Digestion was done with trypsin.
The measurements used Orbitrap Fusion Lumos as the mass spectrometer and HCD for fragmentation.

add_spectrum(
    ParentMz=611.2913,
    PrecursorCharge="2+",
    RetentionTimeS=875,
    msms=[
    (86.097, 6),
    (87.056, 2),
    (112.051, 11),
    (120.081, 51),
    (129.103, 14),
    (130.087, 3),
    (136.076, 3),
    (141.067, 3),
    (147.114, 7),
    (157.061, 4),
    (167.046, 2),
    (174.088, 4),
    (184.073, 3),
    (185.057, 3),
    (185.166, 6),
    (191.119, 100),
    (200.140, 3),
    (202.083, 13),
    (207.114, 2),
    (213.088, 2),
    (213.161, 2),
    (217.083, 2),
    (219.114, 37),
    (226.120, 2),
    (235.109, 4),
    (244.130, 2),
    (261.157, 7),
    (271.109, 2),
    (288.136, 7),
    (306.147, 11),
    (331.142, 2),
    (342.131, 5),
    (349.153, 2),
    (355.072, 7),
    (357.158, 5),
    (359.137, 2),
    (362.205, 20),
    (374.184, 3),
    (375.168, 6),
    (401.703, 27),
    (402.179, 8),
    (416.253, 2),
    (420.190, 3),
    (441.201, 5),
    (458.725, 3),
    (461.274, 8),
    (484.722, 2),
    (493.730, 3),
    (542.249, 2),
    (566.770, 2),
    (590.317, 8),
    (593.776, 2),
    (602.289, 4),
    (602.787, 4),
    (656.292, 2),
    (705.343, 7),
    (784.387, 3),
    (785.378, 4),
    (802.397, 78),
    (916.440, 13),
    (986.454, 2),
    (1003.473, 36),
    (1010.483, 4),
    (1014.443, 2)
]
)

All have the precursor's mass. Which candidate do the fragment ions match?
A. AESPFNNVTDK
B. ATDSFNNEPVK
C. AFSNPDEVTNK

Chosen: C (AFSNPDEVTNK).

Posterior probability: 99%
Fragment annotation:
| m/z | ion |
|---|---|
| 87.06 | immonium N |
| 120.08 | immonium F |
| 129.10 | y1-H2O |
| 130.09 | y1-NH3 |
| 147.11 | y1 |
| 174.09 | int(SN-CO) |
| 184.07 | int(SN-H2O) |
| 191.12 | a2 |
| 202.08 | int(SN) |
| 207.11 | int(FS-CO) |
| 213.09 | int(PD) |
| 219.11 | b2 |
| 235.11 | int(FS) |
| 244.13 | y2-NH3 |
| 261.16 | y2 |
| 288.14 | b3-H2O |
| 306.15 | b3 |
| 331.14 | int(FSN-H2O) |
| 342.13 | int(PDE) |
| 349.15 | int(FSN) |
| 362.21 | y3 |
| 401.70 | y7(2+) |
| 402.18 | b4-H2O |
| 420.19 | b4 |
| 441.20 | int(PDEV) |
| 458.73 | y8(2+) |
| 461.27 | y4 |
| 493.73 | y9-NH3(2+) |
| 542.25 | int(PDEVT) |
| 566.77 | y10-H2O(2+) |
| 590.32 | y5 |
| 602.29 | prec-H2O(2+) |
| 602.79 | prec-H2O(2+) iso1 |
| 656.29 | int(PDEVTN) |
| 705.34 | y6 |
| 784.39 | y7-H2O |
| 785.38 | y7-NH3 |
| 802.40 | y7 |
| 916.44 | y8 |
| 986.45 | y9-NH3 |
| 1003.47 | y9 |